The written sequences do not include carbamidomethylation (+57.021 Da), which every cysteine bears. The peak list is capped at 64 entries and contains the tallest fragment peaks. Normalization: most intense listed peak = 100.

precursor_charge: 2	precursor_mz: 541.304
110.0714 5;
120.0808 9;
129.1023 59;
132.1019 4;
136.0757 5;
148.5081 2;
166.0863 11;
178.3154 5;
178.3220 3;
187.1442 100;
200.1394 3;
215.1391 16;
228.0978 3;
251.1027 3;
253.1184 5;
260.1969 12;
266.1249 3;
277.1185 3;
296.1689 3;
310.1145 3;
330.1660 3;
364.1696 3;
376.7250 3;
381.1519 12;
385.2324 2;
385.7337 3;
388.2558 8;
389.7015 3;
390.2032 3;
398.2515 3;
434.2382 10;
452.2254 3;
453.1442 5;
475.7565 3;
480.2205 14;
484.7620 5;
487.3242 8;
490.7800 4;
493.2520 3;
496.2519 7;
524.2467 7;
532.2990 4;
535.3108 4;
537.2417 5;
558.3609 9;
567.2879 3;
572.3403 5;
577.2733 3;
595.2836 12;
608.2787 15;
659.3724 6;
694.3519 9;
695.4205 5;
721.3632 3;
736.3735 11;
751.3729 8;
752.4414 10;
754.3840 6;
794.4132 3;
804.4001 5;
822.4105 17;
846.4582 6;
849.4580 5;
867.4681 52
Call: TIDGHAVGAKL
Probability correct: 0.99
Mods: none
Molecular formula: C47H80N14O15
Theoretical neutral mass: 1080.5928 Da
Intensity explained: 62%
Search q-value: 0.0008
Observed mass: 1080.593 Da
Stretches of unproven order: none
Annotation:
y1+ 132.1019
y2+ 260.1969
y4+ 388.2558
y5+ 487.3242
y6+ 558.3609
y7+ 695.4205
y8+ 752.4414
y8++ 376.7250
y9+ 867.4681
y9++ 434.2382
y10++ 490.7800
b2+ 215.1391
b3+ 330.1660
b5+ 524.2467
b6+ 595.2836
b7+ 694.3519
b8+ 751.3729
b9+ 822.4105
b10++ 475.7565
y9-H2O+ 849.4580
b6-H2O+ 577.2733
b9-H2O+ 804.4001
a2+ 187.1442
a5+ 496.2519
a6+ 567.2879
a9+ 794.4132
precursor-H2O++ 532.2990
internal AK 200.1394
internal GHA 266.1249
internal DGH 310.1145
internal DGHA 381.1519
immonium H 110.0714

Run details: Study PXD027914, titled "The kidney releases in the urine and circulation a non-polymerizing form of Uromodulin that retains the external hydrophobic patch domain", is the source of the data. Sample source (organism): Homo sapiens. Recorded for this sample: method: Orbitrap Fusion Lumos, chymotrypsin digest, EThcD. Proteins were subjected to digestion with chymotrypsin. Fragmented using HCD.